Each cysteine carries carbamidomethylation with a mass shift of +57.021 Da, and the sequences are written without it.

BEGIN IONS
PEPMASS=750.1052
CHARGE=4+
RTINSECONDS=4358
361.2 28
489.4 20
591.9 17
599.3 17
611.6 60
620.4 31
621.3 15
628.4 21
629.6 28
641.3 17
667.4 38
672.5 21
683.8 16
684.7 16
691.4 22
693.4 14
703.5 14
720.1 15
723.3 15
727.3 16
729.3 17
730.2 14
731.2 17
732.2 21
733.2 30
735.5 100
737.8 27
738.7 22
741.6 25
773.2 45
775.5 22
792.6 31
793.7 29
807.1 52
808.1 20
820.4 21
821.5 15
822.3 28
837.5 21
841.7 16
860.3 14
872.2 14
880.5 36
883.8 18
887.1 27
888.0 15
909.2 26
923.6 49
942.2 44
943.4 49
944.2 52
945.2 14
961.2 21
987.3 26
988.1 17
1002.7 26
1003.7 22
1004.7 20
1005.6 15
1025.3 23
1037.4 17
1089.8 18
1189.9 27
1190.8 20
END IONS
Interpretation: RVPDITECKEGDVICIYEAEMQWR, 90%
Modified residues: only the fixed ones
Formula: C128H201N35O42S3
Theoretical neutral mass: 2996.3830 Da
Bond coverage: 8 of 23
Species: Rattus norvegicus
Neutral mass: 2996.392 Da
Annotation: 361.2 y2 +WR | 489.4 y3 +Q | 620.4 y4 +M | 820.4 y6 +AE | 693.4 y10 2+ | 807.1 b14 2+ | 887.1 b15 2+ +C | 943.4 b16 2+ +I | 1025.3 b17 2+ +Y | 1089.8 b18 2+ +E | 1189.9 b20 2+ +AE | 621.3 y4 isotope

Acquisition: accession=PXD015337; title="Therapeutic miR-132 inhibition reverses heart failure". The sample was obtained from Rattus norvegicus. Experimental condition: material: neonatal rat cardiomyocytes, membrane protein fraction. Cleaved with trypsin. Data acquired on Orbitrap Fusion Lumos. Fragment m/z values are accurate only to about 0.5.